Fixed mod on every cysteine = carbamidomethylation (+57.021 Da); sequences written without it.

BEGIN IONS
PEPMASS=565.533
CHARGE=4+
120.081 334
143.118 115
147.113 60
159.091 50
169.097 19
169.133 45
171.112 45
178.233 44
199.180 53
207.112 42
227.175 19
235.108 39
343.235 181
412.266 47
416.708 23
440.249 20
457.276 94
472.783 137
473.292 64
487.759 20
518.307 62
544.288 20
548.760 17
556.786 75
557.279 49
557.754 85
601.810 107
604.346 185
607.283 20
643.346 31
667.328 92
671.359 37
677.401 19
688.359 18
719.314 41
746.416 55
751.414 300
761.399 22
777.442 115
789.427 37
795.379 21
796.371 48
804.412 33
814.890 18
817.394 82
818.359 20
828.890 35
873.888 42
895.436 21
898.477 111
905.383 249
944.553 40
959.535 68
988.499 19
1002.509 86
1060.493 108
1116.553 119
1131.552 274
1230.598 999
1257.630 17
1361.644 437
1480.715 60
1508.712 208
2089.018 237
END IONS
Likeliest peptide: AVSQREPPHNNMFFFNPVK, probability 0.99
PTMs: none; Formula: C103H151N29O27S; Bond coverage: 11 of 18; Observed mass: 2258.103 Da; Order not shown by the fragments: A1-V2, S3-E6, P7-H9, P17-V18
Peak identities: 147.113 (y1), 343.235 (y3), 457.276 (y4), 604.346 (y5), 751.414 (y6), 898.477 (y7), 1257.630 (y10), 2089.018 (y17), 171.112 (b2), 671.359 (b6), 1002.509 (b9), 1116.553 (b10), 1230.598 (b11), 1361.644 (b12), 1508.712 (b13), 440.249 (y4-NH3), 607.283 (b11-NH3^2), 143.118 (a2), 1480.715 (a13), 120.081 (imm. F)

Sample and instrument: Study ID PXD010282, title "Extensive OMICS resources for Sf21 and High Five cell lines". Species in the dataset: Spodoptera frugiperda and Trichoplusia ni. The sample: strain: High Five; material: cells; extract: tryptic peptides, high pH reversed-phase prefractionated; method: MaxQuant Andromeda peak list, HCD FTMS. Enzyme: trypsin. The peak lists were processed by MaxQuant, which moves fragments of known charge to their 1+ m/z.